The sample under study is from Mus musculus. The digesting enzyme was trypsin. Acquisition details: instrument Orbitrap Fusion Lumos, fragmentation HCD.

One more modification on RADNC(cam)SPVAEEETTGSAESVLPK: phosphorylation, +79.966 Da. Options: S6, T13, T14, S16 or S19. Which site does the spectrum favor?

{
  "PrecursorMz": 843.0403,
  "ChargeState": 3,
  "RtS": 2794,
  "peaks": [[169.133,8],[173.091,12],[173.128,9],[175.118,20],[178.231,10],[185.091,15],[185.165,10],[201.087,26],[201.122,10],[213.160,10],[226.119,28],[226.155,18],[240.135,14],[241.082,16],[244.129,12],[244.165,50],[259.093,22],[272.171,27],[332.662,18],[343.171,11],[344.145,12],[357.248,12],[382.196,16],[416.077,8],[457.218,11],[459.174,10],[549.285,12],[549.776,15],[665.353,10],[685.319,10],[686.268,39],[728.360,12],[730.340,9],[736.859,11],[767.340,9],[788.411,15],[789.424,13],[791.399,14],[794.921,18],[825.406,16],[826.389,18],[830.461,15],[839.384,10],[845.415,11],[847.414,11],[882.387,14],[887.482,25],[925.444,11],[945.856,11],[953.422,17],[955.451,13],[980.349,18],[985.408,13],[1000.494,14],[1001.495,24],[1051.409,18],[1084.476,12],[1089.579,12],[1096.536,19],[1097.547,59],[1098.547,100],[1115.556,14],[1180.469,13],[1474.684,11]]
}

S6 is the modified position, so the peptide reads RADNC(cam)S(ph)PVAEEETTGSAESVLPK. Take b8 at 980.349, b9 at 1051.409 and b10 at 1180.469: this evidence fits S6 and not T13. Localization to S6 is in line with b8 at 980.349, b9 at 1051.409 and b10 at 1180.469; localization to T14 is not. Judged by y9 at 887.482, b8 at 980.349 and b9 at 1051.409, the fit is to S6 and not to S16.

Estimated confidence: firm, 99%
Ion assignments: 244.165 [y2] | 357.248 [y3] | 830.461 [y8] | 887.482 [y9] | 1089.579 [y11] | 343.171 [b3] | 457.218 [b4] | 980.349 [b8] | 1051.409 [b9] | 1180.469 [b10] | 226.155 [y2-H2O] | 730.340 [y14-NH3++] | 1084.476 [y20-NH3++] | 686.268 [b6-H3PO4] | 882.387 [b8-H3PO4] | 953.422 [b9-H3PO4] | 459.174 [internal AEEE]